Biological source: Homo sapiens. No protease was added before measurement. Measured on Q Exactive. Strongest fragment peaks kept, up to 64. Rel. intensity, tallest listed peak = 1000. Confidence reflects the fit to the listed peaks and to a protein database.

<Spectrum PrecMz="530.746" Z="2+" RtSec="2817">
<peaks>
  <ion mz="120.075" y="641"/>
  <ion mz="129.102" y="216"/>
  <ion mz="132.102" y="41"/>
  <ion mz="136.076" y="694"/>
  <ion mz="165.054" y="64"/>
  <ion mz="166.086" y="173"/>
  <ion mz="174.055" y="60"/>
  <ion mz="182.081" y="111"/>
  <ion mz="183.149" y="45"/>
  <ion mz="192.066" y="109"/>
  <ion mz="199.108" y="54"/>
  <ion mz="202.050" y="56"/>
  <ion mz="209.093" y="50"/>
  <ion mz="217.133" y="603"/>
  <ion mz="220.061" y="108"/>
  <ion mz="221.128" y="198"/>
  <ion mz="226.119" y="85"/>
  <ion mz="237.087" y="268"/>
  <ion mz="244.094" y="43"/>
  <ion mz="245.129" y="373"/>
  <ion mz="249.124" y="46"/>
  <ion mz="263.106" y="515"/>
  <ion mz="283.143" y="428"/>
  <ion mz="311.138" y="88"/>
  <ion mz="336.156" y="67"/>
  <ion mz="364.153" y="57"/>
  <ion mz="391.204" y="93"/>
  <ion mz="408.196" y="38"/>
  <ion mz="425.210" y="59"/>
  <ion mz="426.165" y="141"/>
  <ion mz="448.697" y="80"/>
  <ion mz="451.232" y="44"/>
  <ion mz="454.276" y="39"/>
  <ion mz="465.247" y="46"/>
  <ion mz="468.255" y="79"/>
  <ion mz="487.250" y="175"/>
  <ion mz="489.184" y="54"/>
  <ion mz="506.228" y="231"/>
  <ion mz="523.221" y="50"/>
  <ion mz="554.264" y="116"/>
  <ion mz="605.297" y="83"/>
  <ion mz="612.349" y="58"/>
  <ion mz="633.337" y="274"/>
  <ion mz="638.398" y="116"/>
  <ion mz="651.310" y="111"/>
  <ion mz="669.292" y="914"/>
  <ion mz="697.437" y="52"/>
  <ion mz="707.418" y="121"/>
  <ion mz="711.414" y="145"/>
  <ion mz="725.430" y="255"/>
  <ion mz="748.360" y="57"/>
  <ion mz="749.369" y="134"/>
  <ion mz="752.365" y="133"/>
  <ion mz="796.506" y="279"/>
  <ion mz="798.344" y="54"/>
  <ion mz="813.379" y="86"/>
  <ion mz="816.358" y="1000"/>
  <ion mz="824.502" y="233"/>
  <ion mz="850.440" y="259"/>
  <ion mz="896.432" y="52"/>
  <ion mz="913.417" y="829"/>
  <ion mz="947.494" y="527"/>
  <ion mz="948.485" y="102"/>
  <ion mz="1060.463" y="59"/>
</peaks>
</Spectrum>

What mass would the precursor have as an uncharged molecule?
1059.477 Da, found by subtracting 1.00728 from the m/z and multiplying the difference by 2.

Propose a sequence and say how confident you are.
FPFYDKPM[Oxidation]
Assignment confidence: high, 99%

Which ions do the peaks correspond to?
immonium Y 136.076, y2-CH4SO 199.108, a2 217.133, b2 245.129, y2 263.106, internal FY-CO 283.143, internal FY 311.138, y3 391.204, internal FYD 426.165, y7-NH3 2+ 448.697, y4 506.228, internal PFYD 523.221, internal FYDK 554.264, y5-CH4SO 605.297, internal PFYDK 651.310, y5 669.292, y6-CH4SO 752.365, y6-H2O 798.344, y6 816.358, y7 913.417

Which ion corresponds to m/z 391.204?
Peak m/z 391.204 -> y3: the last 3 residues (KPM), charge 1+.

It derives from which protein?
U1 small nuclear ribonucleoprotein A (SNRPA, P09012), residues 75 to 82.

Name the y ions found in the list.
y2, y3, y4, y5, y6 and y7.